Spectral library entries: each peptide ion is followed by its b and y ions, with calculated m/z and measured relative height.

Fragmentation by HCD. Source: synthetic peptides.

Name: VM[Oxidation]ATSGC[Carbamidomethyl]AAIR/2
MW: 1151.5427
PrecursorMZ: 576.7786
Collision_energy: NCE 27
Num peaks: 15
175.119 7 y1
247.111 36 b2
288.203 3 y2
318.148 17 b3
359.240 3 y3
419.196 7 b4
430.277 3 y4
453.727 1 y9^2
527.244 17 y10^2
590.308 3 y5
647.329 16 y6
734.361 30 y7
835.409 34 y8
906.446 100 y9
1053.482 3 y10

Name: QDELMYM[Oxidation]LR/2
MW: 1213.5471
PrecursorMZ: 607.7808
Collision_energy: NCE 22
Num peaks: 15
175.119 7 y1
244.093 17 b2
288.203 9 y2
365.175 3 y5^2
373.135 17 b3
421.717 7 y6^2
435.238 24 y3
486.219 11 b4
598.302 100 y4
617.260 5 b5
729.342 74 y5
780.323 1 b6
842.426 22 y6
971.469 17 y7
1086.496 7 y8

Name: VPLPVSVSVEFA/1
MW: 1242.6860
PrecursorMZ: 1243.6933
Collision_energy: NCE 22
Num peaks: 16
197.128 2 b2
310.213 3 b3
366.166 1 y3
407.265 15 b4
506.334 28 b5
593.366 21 b6
651.335 1 y6
692.434 59 b7
738.367 3 y7
779.466 24 b8
878.535 62 b9
934.488 59 y9
1007.577 100 b10
1047.572 7 y10
1144.625 6 y11
1154.646 85 b11

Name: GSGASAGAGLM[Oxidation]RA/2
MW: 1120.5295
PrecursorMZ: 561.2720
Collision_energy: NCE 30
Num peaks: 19
145.061 5 b2
202.082 1 b3
246.156 4 y2
273.119 7 b4
317.671 1 y6^2
346.181 2 y7^2
360.151 11 b5
381.700 3 y8^2
393.191 11 y3
425.216 3 y9^2
431.188 9 b6
506.276 6 y4
516.748 10 b12^2
559.247 2 b8
563.297 52 y5
634.334 25 y6
691.356 100 y7
762.393 49 y8
849.425 24 y9

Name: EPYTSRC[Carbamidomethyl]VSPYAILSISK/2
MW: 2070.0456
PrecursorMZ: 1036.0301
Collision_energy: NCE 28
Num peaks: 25
147.113 3 y1
234.145 27 y2
347.229 13 y3
434.261 31 y4
547.345 25 y5
660.429 9 y6
670.801 7 b11^2
706.319 36 b12^2
731.466 3 y7
734.347 4 b6
762.861 33 b13^2
819.403 18 b14^2
862.919 11 b15^2
922.982 5 y16^2
962.977 9 b17^2
971.509 100 y17^2
991.582 14 y9
993.446 10 b8
1078.614 8 y10
1080.478 19 b9
1337.713 2 y12
1340.594 2 b11
1411.631 11 b12
1524.715 16 b13
1637.799 10 b14

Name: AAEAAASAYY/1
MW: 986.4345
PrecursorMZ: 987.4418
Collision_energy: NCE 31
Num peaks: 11
143.081 31 b2
182.081 4 y1
272.124 100 b3
343.161 92 b4
345.145 30 y2
414.198 96 b5
416.182 3 y3
485.235 41 b6
572.267 34 b7
643.305 14 b8
806.368 4 b9

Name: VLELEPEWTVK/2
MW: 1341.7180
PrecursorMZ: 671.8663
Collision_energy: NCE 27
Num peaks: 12
147.113 14 y1
213.160 51 b2
246.181 5 y2
342.202 33 b3
380.205 8 y6^2
455.286 9 b4
584.329 9 b5
622.332 6 y10^2
759.404 100 y6
888.446 38 y7
1001.530 42 y8
1130.573 69 y9

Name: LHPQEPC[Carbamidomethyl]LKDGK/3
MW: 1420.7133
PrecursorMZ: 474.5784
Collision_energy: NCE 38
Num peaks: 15
147.113 9 y1
204.134 31 y2
251.150 100 b2
319.161 24 y3
409.215 8 y7^2
447.256 20 y4
476.262 3 b4
560.340 13 y5
586.292 6 y10^2
605.304 6 b5
702.357 2 b6
720.371 11 y6
817.424 42 y7
946.466 7 y8
1074.525 2 y9

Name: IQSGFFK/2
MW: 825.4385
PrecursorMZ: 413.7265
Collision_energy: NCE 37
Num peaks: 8
147.113 61 y1
242.150 15 b2
249.639 3 y4^2
294.181 100 y2
441.250 15 y3
498.271 21 y4
585.303 41 y5
713.362 13 y6

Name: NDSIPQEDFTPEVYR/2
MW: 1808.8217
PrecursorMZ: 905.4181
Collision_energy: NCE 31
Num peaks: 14
175.119 4 y1
230.077 46 b2
317.109 27 b3
338.182 4 y2
437.251 5 y3
663.346 24 y5
690.825 28 y11^2
747.367 2 y12^2
764.394 9 y6
911.462 18 y7
1026.489 15 y8
1155.532 21 y9
1283.590 6 y10
1380.643 100 y11

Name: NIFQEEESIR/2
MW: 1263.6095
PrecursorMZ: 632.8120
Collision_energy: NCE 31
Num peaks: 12
175.119 7 y1
228.134 28 b2
288.203 3 y2
375.203 6 b3
375.235 5 y3
445.714 2 y7^2
504.278 10 y4
519.249 4 y8^2
633.320 19 y5
762.363 35 y6
890.421 34 y7
1037.490 100 y8

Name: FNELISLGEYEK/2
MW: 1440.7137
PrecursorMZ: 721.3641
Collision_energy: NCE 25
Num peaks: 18
147.113 4 y1
262.119 36 b2
276.155 5 y2
391.161 46 b3
439.219 12 y3
504.245 38 b4
568.261 5 y4
617.329 11 b5
625.283 36 y5
647.830 2 y11^2
704.361 4 b6
738.367 17 y6
817.445 2 b7
825.399 100 y7
938.483 69 y8
1051.567 35 y9
1180.610 30 y10
1294.652 5 y11